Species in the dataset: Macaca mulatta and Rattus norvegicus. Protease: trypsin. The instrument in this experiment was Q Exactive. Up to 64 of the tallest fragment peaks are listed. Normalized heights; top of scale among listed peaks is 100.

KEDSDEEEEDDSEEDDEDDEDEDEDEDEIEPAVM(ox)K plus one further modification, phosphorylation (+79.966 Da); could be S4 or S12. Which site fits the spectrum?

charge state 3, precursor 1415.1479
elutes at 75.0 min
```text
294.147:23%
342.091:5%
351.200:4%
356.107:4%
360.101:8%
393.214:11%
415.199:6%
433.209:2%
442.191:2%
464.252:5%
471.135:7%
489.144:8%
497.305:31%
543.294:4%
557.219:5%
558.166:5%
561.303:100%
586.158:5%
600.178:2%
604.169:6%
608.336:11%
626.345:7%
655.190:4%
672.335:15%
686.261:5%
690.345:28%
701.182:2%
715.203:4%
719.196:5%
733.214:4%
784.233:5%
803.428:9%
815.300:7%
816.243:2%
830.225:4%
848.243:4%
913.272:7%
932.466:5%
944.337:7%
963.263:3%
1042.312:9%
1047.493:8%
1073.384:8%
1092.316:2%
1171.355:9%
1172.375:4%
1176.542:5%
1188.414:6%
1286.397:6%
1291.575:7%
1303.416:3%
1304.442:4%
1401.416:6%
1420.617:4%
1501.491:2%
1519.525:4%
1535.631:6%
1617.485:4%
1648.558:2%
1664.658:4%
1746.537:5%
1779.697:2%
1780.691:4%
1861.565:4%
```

Checked against b7 at 913.272, b8 at 1042.312 and b9 at 1171.355: S4 fits, no fit for S12. Position of the modification: S4. Written out: KEDS(ph)DEEEEDDSEEDDEDDEDEDEDEDEIEPAVM(ox)K.

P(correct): 99%
Explained peaks:
mz,ion
294.147,y2
342.091,int(EDD-H2O)
360.101,int(EDD)
393.214,y3
415.199,int(PAVM(ox))
442.191,b4-H3PO4
464.252,y4
489.144,int(EEDD)
497.305,y5-CH4SO
557.219,b5-H3PO4
561.303,y5
626.345,y6-CH4SO
655.190,b5
672.335,y6-H2O
686.261,b6-H3PO4
690.345,y6
784.233,b6
803.428,y7
815.300,b7-H3PO4
913.272,b7
932.466,y8
944.337,b8-H3PO4
1042.312,b8
1047.493,y9
1073.384,b9-H3PO4
1171.355,b9
1176.542,y10
1188.414,b10-H3PO4
1286.397,b10
1291.575,y11
1303.416,b11-H3PO4
1401.416,b11
1420.617,y12
1519.525,b13-H3PO4
1535.631,y13
1617.485,b13
1648.558,b14-H3PO4
1664.658,y14
1746.537,b14
1779.697,y15
1780.691,y15 13C
1861.565,b15